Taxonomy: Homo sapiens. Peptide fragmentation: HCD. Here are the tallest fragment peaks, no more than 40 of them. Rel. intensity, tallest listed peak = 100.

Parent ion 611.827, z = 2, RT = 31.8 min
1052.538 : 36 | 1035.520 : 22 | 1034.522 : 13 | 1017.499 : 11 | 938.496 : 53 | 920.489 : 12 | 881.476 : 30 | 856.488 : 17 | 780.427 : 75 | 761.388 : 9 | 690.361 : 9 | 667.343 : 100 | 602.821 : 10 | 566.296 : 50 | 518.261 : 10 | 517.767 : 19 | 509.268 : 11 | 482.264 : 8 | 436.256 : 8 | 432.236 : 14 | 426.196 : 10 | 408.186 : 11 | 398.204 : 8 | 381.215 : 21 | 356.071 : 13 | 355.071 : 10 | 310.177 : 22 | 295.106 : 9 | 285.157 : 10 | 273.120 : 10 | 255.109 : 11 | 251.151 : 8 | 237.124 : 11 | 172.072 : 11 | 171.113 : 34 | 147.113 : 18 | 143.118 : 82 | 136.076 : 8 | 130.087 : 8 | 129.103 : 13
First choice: GLNGTLTGQAYK
Probability: 99%
Next best: none in contention
Modifications: none | Elemental formula: C53H87N15O18 | Theoretical neutral mass: 1221.6354 Da | Share of listed intensity explained: 84% | Bonds covered: 10 of 11 | Neutral mass: 1221.639 Da | Order taken from the database: G1-L2
Peak identities: y1-H2O (129.10) | y1-NH3 (130.09) | Y immonium (136.08) | a2 (143.12) | y1 (147.11) | b2 (171.11) | internal NG (172.07) | internal NGT-H2O (255.11) | internal NGT (273.12) | b3 (285.16) | y2 (310.18) | y3 (381.22) | b5-NH3 (426.20) | y8-H2O(2+) (432.24) | y4 (509.27) | y10-H2O(2+) (517.77) | y10-NH3(2+) (518.26) | y5 (566.30) | p-H2O(2+) (602.82) | y6 (667.34) | y7 (780.43) | y8 (881.48) | y9-H2O (920.49) | y9 (938.50) | y10-H2O (1034.52) | y10-NH3 (1035.52) | y10 (1052.54)